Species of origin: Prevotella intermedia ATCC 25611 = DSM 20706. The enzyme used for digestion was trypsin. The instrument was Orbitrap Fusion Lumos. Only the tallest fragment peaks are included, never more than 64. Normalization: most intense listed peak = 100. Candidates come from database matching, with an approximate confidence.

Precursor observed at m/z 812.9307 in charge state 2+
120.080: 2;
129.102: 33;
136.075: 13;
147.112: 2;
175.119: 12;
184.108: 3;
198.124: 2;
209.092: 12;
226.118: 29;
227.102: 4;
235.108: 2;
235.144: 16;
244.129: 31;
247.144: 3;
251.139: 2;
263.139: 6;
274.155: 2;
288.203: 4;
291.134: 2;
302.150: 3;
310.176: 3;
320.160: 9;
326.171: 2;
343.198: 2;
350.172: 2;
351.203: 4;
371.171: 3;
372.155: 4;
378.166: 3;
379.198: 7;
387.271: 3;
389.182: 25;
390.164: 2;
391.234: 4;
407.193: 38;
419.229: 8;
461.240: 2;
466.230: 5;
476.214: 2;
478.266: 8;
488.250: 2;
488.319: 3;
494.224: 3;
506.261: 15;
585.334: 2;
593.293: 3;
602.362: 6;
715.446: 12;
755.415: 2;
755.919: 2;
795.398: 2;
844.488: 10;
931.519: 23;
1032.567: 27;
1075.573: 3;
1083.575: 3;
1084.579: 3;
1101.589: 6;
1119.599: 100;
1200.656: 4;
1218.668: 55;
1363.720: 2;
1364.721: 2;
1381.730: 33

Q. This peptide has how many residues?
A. 14 residues long.

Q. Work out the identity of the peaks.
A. y(1)+ = 175.12, y(2)+ = 288.20, y(3)+ = 387.27, y(4)+ = 488.32, y(5)+ = 602.36, y(6)+ = 715.45, y(7)+ = 844.49, y(8)+ = 931.52, y(9)+ = 1032.57, y(10)+ = 1119.60, y(11)+ = 1218.67, y(12)+ = 1381.73, y(13)++ = 755.42, b(2)+ = 244.13, b(3)+ = 407.19, b(4)+ = 506.26, b(5)+ = 593.29, y(5)-NH3+ = 585.33, y(10)-H2O+ = 1101.59, y(11)-H2O+ = 1200.66, y(12)-H2O+ = 1363.72, b(2)-H2O+ = 226.12, b(2)-NH3+ = 227.10, b(3)-H2O+ = 389.18, b(3)-NH3+ = 390.16, b(4)-H2O+ = 488.25, a(3)+ = 379.20, a(4)+ = 478.27, internal YV-CO = 235.14, internal YV = 263.14, internal YVS = 350.17, internal KYV = 391.23, Y immonium = 136.08, y(13)++ 13C = 755.92, y(12)-H2O+ 13C = 1364.72

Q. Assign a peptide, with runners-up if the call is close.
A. DKYVSTSELNTVLR
Estimated probability: 0.99